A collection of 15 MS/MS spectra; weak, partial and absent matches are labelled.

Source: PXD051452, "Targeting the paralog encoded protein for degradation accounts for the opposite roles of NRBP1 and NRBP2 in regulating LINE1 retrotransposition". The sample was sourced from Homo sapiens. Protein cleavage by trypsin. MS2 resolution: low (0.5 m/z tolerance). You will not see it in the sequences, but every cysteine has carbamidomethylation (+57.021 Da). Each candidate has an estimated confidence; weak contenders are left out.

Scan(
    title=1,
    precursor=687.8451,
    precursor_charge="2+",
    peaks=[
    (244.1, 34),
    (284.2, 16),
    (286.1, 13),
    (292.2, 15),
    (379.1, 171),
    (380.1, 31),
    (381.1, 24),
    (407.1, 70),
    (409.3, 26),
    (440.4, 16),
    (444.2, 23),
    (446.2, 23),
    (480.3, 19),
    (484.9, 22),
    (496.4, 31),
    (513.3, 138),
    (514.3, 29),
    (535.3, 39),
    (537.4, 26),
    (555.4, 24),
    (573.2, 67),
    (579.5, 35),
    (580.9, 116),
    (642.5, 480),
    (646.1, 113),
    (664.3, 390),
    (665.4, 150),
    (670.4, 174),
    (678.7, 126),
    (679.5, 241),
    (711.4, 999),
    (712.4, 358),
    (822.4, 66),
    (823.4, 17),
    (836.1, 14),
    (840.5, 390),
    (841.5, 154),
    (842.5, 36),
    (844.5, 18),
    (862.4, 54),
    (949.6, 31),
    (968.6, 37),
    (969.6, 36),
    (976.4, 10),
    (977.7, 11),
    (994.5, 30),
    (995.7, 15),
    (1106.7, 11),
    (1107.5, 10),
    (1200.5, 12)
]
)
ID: (+26.02)-CGYKEPTPIQR [80%] / anything else [20%]
Annotated peaks:
mz,ion
513.3,y4
711.4,y6
840.5,y7
968.6,y8
484.9,y8^2+
244.1,b2
407.1,b3
535.3,b4
664.3,b5
862.4,b7
496.4,y4-17
822.4,y7-18
379.1,a3
678.7,precursor-18^2+
514.3,y4 13C
665.4,b5 13C
712.4,y6 13C
841.5,y7 13C

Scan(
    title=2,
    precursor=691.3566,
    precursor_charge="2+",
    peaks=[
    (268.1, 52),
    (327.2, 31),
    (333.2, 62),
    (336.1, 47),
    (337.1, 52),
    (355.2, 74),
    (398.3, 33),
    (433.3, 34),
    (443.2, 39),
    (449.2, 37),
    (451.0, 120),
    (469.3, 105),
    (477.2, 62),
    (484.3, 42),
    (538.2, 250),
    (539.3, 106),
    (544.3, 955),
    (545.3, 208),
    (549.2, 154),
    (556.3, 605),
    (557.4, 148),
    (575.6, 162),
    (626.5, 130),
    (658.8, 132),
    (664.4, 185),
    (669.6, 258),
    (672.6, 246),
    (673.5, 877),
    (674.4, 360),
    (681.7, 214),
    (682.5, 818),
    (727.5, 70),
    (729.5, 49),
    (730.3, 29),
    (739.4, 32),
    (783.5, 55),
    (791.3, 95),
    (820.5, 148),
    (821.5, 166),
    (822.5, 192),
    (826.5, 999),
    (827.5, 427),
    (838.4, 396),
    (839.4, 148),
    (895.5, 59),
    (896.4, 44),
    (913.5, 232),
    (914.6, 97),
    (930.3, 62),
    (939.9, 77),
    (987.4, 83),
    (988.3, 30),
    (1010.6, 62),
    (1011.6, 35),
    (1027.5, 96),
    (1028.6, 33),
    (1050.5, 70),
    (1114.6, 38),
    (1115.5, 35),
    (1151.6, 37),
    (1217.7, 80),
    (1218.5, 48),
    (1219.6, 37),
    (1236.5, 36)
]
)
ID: (+26.02)-LGASNSPGQPNSVK [85%] / anything else [15%]
Modifications: an acetaldehyde adduct on the N-terminus; Source protein: RNA-binding protein 25 (RBM25, P49756); Residues: 672-685; Organism: Homo sapiens
Annotated peaks:
mz,ion
333.2,y3
544.3,y5
729.5,y7
826.5,y8
913.5,y9
1027.5,y10
1114.6,y11
268.1,b3
355.2,b4
469.3,b5
556.3,b6
838.4,b9
895.5,y9-18
1010.6,y10-17
337.1,b4-18
538.2,b6-18
820.5,b9-18
327.2,a4
682.5,precursor-18^2+
545.3,y5 13C
557.4,b6 13C
827.5,y8 13C
839.4,b9 13C
914.6,y9 13C
1011.6,y10-17 13C
1028.6,y10 13C

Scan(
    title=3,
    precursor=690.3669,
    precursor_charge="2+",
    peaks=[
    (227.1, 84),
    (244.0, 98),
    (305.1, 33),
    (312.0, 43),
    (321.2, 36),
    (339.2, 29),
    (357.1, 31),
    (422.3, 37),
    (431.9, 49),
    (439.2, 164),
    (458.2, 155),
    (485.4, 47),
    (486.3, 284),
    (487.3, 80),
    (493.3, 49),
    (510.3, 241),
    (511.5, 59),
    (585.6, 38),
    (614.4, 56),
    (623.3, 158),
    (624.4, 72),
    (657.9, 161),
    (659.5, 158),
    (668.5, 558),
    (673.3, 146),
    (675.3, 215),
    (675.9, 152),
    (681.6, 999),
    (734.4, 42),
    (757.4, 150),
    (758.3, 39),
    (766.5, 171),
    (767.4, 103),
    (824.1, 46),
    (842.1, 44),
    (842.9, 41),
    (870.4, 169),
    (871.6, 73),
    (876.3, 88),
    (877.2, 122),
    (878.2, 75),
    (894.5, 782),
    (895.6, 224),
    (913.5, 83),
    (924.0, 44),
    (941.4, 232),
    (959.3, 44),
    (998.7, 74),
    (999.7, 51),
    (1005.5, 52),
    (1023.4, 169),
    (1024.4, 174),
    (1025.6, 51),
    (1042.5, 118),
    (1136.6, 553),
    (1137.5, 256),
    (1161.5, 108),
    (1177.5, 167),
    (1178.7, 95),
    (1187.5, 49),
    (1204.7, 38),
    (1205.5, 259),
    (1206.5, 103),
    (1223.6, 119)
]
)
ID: SRLEQE(+14.02)IATYR [90%]
Modifications: methylation on E6; Molecular formula: C59H98N18O20; Source protein: Keratin, type I cytoskeletal 19 (KRT19, P08727); Residues: 371-381; Organism: Homo sapiens
Annotated peaks:
mz,ion
439.2,y3
510.3,y4
623.3,y5
766.5,y6
894.5,y7
1023.4,y8
1136.6,y9
244.0,b2
357.1,b3
486.3,b4
614.4,b5
757.4,b6
870.4,b7
941.4,b8
1042.5,b9
1205.5,b10
321.2,y2-17
422.3,y3-17
493.3,y4-17
1005.5,y8-18
227.1,b2-17
339.2,b3-18
1024.4,b9-18
1187.5,b10-18
458.2,a4
913.5,a8
681.6,precursor-18^2+
487.3,b4 13C
511.5,y4 13C
624.4,y5 13C
758.3,b6 13C
767.4,y6 13C
895.6,y7 13C
1137.5,y9 13C
1206.5,b10 13C

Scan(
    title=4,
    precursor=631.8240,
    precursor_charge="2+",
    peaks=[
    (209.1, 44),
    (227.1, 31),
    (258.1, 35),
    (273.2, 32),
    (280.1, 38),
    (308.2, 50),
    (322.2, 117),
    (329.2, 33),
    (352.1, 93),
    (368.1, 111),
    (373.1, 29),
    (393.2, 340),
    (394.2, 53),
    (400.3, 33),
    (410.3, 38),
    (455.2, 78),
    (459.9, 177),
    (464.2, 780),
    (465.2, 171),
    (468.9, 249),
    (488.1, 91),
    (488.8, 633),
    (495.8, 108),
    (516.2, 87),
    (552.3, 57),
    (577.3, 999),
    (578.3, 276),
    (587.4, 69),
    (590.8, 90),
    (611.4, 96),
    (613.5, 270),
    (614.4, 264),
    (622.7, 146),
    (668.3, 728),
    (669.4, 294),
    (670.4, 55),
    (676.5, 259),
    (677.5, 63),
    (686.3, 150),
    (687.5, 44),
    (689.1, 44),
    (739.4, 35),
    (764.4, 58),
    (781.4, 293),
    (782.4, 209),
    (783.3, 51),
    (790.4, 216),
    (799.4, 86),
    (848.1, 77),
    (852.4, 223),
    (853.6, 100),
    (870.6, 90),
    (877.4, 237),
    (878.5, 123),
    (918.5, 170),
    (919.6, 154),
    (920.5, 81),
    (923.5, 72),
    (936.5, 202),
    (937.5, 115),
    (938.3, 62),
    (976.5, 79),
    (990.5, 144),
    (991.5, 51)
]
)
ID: E(+14.02)ELSNVLAAM(+15.99)R [45%] / EE(+14.02)LSNVLAAM(+15.99)R [45%]
Source protein: Large ribosomal subunit protein eL36 (RPL36, Q9Y3U8); Residues: 88-98; Organism: Homo sapiens
Annotated peaks (first sequence):
mz,ion
322.2,y2
393.2,y3
464.2,y4
577.3,y5
676.5,y6
790.4,y7
877.4,y8
990.5,y9
495.8,y9^2+
273.2,b2
587.4,b5
686.3,b6
799.4,b7
870.6,b8
368.1,b3-18
455.2,b4-18
668.3,b6-18
781.4,b7-18
852.4,b8-18
923.5,b9-18
394.2,y3 13C
465.2,y4 13C
578.3,y5 13C
669.4,b6-18 13C
677.5,y6 13C
687.5,b6 13C
853.6,b8-18 13C
878.5,y8 13C
991.5,y9 13C

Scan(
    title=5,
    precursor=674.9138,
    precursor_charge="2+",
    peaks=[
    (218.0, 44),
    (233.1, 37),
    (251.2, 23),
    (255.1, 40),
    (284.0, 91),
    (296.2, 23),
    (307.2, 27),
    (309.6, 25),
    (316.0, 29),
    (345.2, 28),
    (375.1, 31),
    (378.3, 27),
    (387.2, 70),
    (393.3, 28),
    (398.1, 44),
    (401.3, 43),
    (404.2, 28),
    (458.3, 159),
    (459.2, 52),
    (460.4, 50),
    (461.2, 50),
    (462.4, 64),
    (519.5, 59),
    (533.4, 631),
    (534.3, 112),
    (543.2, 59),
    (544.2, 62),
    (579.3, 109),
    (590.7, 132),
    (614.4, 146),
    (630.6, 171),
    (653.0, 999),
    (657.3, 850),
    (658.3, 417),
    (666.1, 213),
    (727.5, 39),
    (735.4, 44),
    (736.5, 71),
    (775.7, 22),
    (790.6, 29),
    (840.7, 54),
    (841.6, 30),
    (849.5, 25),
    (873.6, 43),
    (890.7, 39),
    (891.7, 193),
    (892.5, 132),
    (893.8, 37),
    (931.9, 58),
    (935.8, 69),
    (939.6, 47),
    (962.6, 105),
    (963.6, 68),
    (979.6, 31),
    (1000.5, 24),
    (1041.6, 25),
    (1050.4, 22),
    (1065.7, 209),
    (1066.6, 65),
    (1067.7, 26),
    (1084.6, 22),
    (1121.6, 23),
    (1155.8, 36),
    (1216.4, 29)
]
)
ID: GLIPQLIGVAPE(+14.02)K [45%] / GLLPQLLGVAPE(+14.02)K [45%]
Annotated peaks (first sequence):
mz,ion
387.2,y3
458.3,y4
614.4,y6
727.5,y7
840.7,y8
1065.7,y10
533.4,y10^2+
284.0,b3
735.4,b7
891.7,b9
962.6,b10
873.6,b9-18
1041.6,b11-18
666.1,precursor-18^2+
459.2,y4 13C
841.6,y8 13C
963.6,b10 13C
1066.6,y10 13C

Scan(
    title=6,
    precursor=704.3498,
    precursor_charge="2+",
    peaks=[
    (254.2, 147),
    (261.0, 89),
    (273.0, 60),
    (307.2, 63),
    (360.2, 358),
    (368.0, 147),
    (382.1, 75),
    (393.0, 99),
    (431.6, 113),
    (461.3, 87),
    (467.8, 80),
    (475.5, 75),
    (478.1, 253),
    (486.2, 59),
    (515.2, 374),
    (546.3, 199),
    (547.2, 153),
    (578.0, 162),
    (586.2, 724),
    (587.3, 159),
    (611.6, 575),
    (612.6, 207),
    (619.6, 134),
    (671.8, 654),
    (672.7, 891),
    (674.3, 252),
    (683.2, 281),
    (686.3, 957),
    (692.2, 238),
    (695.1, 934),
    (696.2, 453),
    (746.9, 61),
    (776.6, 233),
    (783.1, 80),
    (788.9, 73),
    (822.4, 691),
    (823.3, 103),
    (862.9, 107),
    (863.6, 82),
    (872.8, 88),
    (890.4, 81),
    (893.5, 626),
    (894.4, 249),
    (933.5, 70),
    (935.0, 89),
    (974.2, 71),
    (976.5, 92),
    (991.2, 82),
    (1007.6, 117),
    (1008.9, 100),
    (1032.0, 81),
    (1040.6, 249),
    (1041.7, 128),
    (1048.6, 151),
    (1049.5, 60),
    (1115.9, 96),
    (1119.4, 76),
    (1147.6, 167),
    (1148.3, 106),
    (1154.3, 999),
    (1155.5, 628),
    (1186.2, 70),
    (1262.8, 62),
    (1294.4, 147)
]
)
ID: (+26.02)-VQNM(+15.99)ALYADVGGK [90%]
Modifications: an acetaldehyde adduct on the N-terminus and oxidation on M4; Source protein: Translocon-associated protein subunit delta (SSR4, P51571); Residues: 61-73; Organism: Homo sapiens
Annotated peaks:
mz,ion
261.0,y3
360.2,y4
546.3,y6
822.4,y8
893.5,y9
1040.6,y10
1154.3,y11
578.0,y11^2+
254.2,b2
368.0,b3
515.2,b4
586.2,b5
933.5,b8
1147.6,b10
695.1,precursor-18^2+
587.3,b5 13C
823.3,y8 13C
894.4,y9 13C
1041.7,y10 13C
1155.5,y11 13C

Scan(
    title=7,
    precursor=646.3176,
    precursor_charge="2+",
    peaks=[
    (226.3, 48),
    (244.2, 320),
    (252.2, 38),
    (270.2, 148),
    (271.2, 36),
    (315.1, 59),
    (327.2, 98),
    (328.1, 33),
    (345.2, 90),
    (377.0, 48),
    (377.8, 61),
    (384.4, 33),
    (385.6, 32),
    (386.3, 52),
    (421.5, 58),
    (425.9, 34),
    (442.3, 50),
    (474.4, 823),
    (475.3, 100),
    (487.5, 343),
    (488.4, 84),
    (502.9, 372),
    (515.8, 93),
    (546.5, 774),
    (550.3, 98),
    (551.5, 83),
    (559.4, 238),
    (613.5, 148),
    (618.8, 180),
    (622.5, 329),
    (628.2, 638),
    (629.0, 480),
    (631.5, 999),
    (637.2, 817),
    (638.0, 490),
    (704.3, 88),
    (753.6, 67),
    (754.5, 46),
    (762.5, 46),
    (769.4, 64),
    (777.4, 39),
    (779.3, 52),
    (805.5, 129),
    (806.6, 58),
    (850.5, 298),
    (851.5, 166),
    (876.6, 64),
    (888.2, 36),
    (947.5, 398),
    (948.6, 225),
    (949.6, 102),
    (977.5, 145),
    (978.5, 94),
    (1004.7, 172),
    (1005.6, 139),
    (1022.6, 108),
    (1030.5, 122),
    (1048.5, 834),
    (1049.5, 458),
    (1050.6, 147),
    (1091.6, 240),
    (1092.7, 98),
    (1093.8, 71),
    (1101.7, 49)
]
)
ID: (+26.02)-SSSGPPHETAAPK [80%] / anything else [20%]
Annotated peaks:
mz,ion
244.2,y2
315.1,y3
386.3,y4
487.5,y5
850.5,y8
425.9,y8^2+
947.5,y9
474.4,y9^2+
1004.7,y10
502.9,y10^2+
1091.6,y11
546.5,y11^2+
345.2,b4
442.3,b5
805.5,b8
977.5,b10
1048.5,b11
226.3,y2-18
270.2,b3-18
327.2,b4-18
1030.5,b11-18
777.4,a8
637.2,precursor-18^2+
488.4,y5 13C
806.6,b8 13C
851.5,y8 13C
948.6,y9 13C
978.5,b10 13C
1005.6,y10 13C
1049.5,b11 13C
1092.7,y11 13C

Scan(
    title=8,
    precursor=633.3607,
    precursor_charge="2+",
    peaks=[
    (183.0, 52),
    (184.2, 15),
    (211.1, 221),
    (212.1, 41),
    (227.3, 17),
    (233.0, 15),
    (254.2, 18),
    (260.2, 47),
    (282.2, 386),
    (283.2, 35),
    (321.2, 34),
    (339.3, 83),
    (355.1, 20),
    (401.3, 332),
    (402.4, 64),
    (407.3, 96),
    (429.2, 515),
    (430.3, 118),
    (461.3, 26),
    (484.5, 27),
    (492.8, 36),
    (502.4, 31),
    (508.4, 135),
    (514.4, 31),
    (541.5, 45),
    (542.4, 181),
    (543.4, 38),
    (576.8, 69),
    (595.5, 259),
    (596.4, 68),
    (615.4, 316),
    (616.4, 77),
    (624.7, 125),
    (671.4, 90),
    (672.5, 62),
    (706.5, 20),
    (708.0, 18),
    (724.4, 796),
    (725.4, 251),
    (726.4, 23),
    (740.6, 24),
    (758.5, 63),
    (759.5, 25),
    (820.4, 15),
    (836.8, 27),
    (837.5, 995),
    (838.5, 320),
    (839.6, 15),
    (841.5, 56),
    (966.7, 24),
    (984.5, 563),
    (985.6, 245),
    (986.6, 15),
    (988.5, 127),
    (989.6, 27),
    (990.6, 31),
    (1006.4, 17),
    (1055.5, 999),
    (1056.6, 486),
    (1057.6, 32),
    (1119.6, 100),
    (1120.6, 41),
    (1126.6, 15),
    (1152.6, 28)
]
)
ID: (+26.02)-LAAFLESTFLK [85%] / anything else [15%]
Modifications: an acetaldehyde adduct on the N-terminus; Source protein: Nuclear receptor-binding protein 2 (NRBP2, Q9NSY0); Residues: 485-495; Organism: Homo sapiens
Annotated peaks:
mz,ion
260.2,y2
407.3,y3
508.4,y4
595.5,y5
724.4,y6
837.5,y7
984.5,y8
492.8,y8^2+
1055.5,y9
211.1,b2
282.2,b3
429.2,b4
542.4,b5
671.4,b6
758.5,b7
1119.6,b10
820.4,y7-17
966.7,y8-18
841.5,b8-18
988.5,b9-18
254.2,a3
401.3,a4
514.4,a5
624.7,precursor-18^2+
430.3,b4 13C
543.4,b5 13C
596.4,y5 13C
725.4,y6 13C
759.5,b7 13C
838.5,y7 13C
985.6,y8 13C
989.6,b9-18 13C
1056.6,y9 13C
1120.6,b10 13C

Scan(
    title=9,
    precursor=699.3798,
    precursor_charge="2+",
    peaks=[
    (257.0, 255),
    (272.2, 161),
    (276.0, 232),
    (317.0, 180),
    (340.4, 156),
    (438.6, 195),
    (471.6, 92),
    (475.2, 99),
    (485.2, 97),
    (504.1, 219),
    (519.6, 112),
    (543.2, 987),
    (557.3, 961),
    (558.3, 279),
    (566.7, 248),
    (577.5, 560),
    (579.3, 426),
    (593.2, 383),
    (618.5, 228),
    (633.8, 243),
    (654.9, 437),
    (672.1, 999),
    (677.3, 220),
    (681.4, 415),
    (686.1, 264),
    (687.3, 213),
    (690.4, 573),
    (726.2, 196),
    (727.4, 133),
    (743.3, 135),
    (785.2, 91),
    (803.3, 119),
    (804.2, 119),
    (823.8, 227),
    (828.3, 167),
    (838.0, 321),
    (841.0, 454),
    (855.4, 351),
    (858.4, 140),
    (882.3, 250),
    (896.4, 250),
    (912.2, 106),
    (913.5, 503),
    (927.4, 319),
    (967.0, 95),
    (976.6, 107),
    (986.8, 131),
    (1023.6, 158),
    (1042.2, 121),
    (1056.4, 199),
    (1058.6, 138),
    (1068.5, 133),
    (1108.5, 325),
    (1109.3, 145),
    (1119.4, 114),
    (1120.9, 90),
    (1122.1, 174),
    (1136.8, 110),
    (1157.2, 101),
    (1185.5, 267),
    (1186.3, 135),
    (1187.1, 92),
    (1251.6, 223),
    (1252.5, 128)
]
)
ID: VIEE(+14.02)QLEPAVEK [55%] / VIE(+14.02)EQLEPAVEK [30%]
Source protein: Leucine-rich PPR motif-containing protein, mitochondrial (LRPPRC, P42704); Residues: 1225-1236; Organism: Homo sapiens
Annotated peaks (first sequence):
mz,ion
276.0,y2
543.2,y5
672.1,y6
913.5,y8
1056.4,y9
1185.5,y10
593.2,y10^2+
485.2,b4
726.2,b6
855.4,b7
1023.6,b9
1251.6,b11
896.4,y8-17
690.4,precursor-18^2+
1252.5,b11 13C

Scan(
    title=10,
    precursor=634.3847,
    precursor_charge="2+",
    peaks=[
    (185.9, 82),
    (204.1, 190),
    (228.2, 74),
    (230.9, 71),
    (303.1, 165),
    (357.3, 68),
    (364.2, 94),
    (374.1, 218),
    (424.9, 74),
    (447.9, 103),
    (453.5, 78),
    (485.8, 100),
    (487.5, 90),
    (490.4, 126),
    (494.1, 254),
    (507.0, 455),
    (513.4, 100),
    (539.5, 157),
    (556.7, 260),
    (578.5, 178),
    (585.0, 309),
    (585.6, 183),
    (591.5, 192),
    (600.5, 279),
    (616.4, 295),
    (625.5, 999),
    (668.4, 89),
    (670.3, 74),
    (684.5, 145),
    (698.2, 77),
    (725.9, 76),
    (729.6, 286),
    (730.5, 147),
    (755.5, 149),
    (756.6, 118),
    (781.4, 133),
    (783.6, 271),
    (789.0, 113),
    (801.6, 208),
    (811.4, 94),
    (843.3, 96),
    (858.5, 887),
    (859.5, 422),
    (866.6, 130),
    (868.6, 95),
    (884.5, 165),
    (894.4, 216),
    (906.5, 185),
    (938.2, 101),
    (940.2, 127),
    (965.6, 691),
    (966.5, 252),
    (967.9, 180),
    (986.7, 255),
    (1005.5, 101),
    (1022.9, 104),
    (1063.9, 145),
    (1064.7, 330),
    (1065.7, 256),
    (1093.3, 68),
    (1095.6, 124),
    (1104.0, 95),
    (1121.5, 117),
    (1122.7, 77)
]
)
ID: unidentified

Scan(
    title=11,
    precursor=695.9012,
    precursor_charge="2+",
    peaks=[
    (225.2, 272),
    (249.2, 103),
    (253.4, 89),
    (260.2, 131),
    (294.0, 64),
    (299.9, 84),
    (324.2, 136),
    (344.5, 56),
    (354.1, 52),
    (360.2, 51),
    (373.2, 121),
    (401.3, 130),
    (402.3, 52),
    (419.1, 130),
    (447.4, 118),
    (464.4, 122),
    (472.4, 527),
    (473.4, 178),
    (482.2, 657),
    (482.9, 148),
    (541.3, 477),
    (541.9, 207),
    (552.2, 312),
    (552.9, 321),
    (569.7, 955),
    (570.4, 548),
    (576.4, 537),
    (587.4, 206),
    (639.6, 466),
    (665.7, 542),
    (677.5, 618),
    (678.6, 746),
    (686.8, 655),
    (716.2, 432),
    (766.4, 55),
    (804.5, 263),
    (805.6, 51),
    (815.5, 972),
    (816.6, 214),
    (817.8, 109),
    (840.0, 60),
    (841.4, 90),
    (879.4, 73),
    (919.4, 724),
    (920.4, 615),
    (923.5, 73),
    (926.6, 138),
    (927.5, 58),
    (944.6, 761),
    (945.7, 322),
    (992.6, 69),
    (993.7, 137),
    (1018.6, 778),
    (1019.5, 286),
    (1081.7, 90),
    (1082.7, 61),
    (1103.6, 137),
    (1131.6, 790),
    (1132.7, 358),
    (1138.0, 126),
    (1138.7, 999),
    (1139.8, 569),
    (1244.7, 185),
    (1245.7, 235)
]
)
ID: (+26.02)-LLGHEVEDVIIK [60%] / anything else [40%]
Annotated peaks:
mz,ion
260.2,y2
373.2,y3
472.4,y4
587.4,y5
815.5,y7
944.6,y8
1081.7,y9
541.3,y9^2+
1138.7,y10
569.7,y10^2+
253.4,b2
447.4,b4
576.4,b5
804.5,b7
919.4,b8
1018.6,b9
1131.6,b10
1244.7,b11
926.6,y8-18
225.2,a2
686.8,precursor-18^2+
473.4,y4 13C
805.6,b7 13C
816.6,y7 13C
945.7,y8 13C
1019.5,b9 13C
1082.7,y9 13C
1132.7,b10 13C
1139.8,y10 13C

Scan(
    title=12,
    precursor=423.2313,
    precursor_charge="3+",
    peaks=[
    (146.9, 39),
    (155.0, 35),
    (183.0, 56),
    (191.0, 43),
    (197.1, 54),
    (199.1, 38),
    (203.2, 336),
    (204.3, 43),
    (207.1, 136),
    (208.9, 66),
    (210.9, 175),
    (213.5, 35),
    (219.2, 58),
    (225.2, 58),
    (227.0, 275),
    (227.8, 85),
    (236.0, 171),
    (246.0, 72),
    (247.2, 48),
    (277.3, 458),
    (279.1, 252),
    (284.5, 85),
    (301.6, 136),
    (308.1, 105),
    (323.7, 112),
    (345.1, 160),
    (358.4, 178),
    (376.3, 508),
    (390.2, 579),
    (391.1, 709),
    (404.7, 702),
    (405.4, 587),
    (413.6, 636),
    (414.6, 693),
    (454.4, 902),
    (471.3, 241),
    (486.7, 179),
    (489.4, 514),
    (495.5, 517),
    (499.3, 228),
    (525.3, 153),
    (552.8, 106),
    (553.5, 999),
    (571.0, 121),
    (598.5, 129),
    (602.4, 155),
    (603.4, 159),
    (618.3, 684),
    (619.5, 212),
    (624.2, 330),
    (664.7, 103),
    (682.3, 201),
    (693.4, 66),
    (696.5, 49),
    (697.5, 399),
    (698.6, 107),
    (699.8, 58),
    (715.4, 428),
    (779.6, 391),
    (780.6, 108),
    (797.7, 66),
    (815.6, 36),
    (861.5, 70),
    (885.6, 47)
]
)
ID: (+26.02)-DHPLPEVAHVK [85%] / anything else [15%]
Modifications: an acetaldehyde adduct on the N-terminus; Source protein: Cytochrome c oxidase subunit 4 isoform 1, mitochondrial (COX4I1, P13073); Residues: 43-53; Organism: Homo sapiens
Annotated peaks:
mz,ion
454.4,y4
553.5,y5
277.3,y5^2+
779.6,y7
390.2,y7^2+
495.5,y9^2+
279.1,b2
376.3,b3
489.4,b4
715.4,b6
358.4,b6^2+
885.6,b8
471.3,b4-18
780.6,y7 13C

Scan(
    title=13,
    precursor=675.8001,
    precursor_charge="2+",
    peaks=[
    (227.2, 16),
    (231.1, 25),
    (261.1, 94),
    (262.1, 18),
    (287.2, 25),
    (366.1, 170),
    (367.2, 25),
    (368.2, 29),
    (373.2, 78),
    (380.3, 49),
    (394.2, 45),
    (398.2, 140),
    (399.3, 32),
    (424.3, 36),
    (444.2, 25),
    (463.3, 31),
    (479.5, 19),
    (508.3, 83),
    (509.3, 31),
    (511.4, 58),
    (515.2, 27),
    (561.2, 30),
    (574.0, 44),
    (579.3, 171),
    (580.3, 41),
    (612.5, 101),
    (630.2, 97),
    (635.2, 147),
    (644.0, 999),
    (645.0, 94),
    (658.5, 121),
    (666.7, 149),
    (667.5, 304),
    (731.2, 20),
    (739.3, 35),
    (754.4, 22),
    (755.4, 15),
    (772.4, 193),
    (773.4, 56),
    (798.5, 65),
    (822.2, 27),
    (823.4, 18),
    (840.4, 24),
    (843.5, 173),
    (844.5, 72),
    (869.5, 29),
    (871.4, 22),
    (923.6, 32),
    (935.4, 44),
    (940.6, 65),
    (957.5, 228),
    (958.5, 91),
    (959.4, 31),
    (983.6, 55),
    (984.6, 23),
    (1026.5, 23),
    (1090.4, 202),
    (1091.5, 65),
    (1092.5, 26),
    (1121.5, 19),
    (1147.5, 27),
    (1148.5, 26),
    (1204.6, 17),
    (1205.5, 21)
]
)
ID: (+42.01)-MGYNACTLHGGK [90%]
Modifications: acetylation on the N-terminus; Molecular formula: C56H87N17O18S2; Source protein: Probable ATP-dependent RNA helicase DDX23 (DDX23, Q9BUQ8); Residues: 687-698; Organism: Homo sapiens
Annotated peaks:
mz,ion
261.1,y3
398.2,y4
511.4,y5
612.5,y6
772.4,y7
843.5,y8
957.5,y9
231.1,b2
394.2,b3
508.3,b4
579.3,b5
739.3,b6
840.4,b7
1090.4,b9
1147.5,b10
380.3,y4-18
754.4,y7-18
940.6,y9-17
561.2,b5-18
935.4,b8-18
366.1,a3
666.7,precursor-18^2+
399.3,y4 13C
509.3,b4 13C
580.3,b5 13C
773.4,y7 13C
844.5,y8 13C
958.5,y9 13C
1091.5,b9 13C

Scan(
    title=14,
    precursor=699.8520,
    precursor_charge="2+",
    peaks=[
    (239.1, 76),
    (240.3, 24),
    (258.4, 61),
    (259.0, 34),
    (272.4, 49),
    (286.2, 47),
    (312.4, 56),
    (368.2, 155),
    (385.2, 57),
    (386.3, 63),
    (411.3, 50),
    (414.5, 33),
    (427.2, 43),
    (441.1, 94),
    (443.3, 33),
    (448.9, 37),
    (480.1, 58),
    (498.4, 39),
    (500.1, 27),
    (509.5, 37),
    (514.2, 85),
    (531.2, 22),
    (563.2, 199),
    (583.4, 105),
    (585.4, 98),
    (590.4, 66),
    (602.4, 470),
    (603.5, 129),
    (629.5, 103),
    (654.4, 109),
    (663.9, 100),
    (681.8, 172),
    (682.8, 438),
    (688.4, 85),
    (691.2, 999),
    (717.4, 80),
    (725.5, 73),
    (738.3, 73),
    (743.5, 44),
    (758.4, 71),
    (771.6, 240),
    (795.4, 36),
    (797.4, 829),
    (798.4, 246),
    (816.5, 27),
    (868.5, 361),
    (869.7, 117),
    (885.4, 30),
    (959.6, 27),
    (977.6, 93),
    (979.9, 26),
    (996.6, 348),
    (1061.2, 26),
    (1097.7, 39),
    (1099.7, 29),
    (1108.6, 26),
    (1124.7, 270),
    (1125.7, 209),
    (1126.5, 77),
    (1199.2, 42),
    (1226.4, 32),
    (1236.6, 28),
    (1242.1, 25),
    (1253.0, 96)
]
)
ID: (+26.02)-REEAAVDAQQQK [75%] / anything else [25%]
Annotated peaks:
mz,ion
602.4,y5
717.4,y6
816.5,y7
312.4,b2
441.1,b3
583.4,b5
682.8,b6
797.4,b7
868.5,b8
996.6,b9
1124.7,b10
563.2,b10^2+
258.4,y2-17
386.3,y3-17
585.4,y5-17
654.4,a6
691.2,precursor-18^2+
603.5,y5 13C
798.4,b7 13C
1125.7,b10 13C

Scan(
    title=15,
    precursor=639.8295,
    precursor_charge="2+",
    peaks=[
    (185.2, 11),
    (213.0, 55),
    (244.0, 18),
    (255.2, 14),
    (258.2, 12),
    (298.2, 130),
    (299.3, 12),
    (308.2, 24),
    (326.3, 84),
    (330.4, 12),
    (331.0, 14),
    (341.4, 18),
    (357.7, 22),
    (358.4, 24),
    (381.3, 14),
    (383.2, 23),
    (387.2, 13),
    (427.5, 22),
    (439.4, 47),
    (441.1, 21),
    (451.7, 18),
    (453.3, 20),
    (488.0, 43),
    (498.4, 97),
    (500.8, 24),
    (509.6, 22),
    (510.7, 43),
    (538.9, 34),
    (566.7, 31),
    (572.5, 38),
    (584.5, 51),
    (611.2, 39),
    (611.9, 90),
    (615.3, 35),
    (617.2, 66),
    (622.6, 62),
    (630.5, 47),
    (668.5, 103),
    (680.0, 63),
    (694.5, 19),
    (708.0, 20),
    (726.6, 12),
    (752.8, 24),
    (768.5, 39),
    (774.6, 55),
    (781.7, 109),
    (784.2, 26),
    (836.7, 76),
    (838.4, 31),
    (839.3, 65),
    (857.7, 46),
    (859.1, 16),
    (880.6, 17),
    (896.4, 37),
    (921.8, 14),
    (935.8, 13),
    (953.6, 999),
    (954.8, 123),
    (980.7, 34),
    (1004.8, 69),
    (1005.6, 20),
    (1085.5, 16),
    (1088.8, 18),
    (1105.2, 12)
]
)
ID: (+26.02)-LWGDIYFNPK [85%] / anything else [15%]
Modifications: an acetaldehyde adduct on the N-terminus; Source protein: 116 kDa U5 small nuclear ribonucleoprotein component (EFTUD2, Q15029); Residues: 343-352; Organism: Homo sapiens
Annotated peaks:
mz,ion
358.4,y3
668.5,y5
781.7,y6
953.6,y8
326.3,b2
383.2,b3
498.4,b4
774.6,b6
308.2,b2-18
298.2,a2